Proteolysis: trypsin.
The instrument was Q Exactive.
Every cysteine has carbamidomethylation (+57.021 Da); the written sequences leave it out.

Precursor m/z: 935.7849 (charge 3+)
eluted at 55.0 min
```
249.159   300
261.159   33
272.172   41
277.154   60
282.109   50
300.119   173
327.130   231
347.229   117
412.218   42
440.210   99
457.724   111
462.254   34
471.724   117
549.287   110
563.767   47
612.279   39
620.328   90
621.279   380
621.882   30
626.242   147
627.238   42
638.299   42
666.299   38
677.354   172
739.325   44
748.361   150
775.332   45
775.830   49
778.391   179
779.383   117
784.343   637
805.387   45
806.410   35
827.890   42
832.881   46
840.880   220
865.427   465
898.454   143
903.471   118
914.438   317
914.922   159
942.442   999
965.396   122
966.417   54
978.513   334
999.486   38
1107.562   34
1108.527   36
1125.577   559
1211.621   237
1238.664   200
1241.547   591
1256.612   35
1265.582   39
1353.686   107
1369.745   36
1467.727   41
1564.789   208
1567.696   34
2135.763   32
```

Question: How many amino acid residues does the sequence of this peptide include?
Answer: It contains 26 residues.

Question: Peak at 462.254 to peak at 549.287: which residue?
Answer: Gap of 87.033 observed, consistent with residue mass 87.032 for serine (S).

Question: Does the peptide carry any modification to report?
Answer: No, none to report.

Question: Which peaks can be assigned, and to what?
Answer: {"y3 +SIK": 347.229, "y4 +D": 462.254, "y5 +S": 549.287, "y6 +A": 620.328, "y7 +G": 677.354, "y8 +T": 778.391, "y9 +S": 865.427, "y10 +L": 978.513, "y11 +F": 1125.577, "y12 +I": 1238.664, "y13 +D": 1353.686, "y14 +N": 1467.727, "y15 +P": 1564.789, "b2 +YI": 277.154, "b6": 748.361, "b7 +G": 805.387, "b8 +H": 942.442, "b8^2+": 471.724, "b10^2+ +PS": 563.767, "b11 +D": 1241.547, "b11^2+": 621.279, "b14 +PND": 1567.696, "b14^2+": 784.343, "b15^2+ +I": 840.880, "y11-H2O": 1107.562, "b10-H2O": 1108.527, "b11-H2O^2+": 612.279, "b14-H2O^2+": 775.332, "b14-NH3^2+": 775.830, "a2": 249.159, "IF internal": 261.159, "PSD-H2O internal": 282.109, "PSD internal": 300.119, "DPN internal": 327.130, "PNDI internal": 440.210, "PSDPND internal": 626.242}

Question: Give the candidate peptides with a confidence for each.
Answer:
1) YIAERDGHPSDPNDIFLSTGASDSIK [99%]

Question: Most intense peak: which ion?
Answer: The peak at m/z 942.442 comes from b8, that is, the first 8 residues (YIAERDGH), charge 1+.

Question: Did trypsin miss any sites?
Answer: Missed after R5; count 1.

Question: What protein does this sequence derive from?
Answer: alanine transaminase (DPMN_092291, A0A9D4R0U8), residues 151 to 176.

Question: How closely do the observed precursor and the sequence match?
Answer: Error +2.7 ppm vs. calculated m/z 935.7824.